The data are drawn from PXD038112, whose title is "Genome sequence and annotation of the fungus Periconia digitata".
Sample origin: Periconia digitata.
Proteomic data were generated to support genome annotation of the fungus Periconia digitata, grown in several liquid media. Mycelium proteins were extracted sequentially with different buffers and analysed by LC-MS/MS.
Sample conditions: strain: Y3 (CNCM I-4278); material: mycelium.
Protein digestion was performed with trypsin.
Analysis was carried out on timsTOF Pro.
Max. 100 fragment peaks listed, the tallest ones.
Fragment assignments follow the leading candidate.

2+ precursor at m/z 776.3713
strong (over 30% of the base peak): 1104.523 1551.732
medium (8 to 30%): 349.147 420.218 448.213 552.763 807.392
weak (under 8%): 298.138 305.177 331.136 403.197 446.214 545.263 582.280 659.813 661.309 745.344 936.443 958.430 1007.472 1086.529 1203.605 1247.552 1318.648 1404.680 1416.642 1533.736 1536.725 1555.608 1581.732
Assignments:
1104.52  y10
1551.73  p
448.21  b4
807.39  y7
420.22  a4
552.76  y10^2+
349.15  b3
1007.47  y9
745.34  b7
331.14  b3-H2O
582.28  y5
1086.53  y10-H2O
936.44  y8
1203.61  y11
1404.68  y13
1247.55  b11
545.26  b5
305.18  y3
298.14  PAE internal
Best candidate: FSNVPAEPQNYSAK (almost certain)
Modified residues: none; Formula: C69H102N18O23; Monoisotopic mass: 1550.7365 Da; Intensity explained: 93%; Backbone bonds with an ion: 8 of 13; Protein match: mitochondrial processing peptidase (PDIGIT_LOCUS12868, A0A9W4UPE9); Location: 248-261; Protein's organism: Periconia digitata; Specificity: one end was not made by the enzyme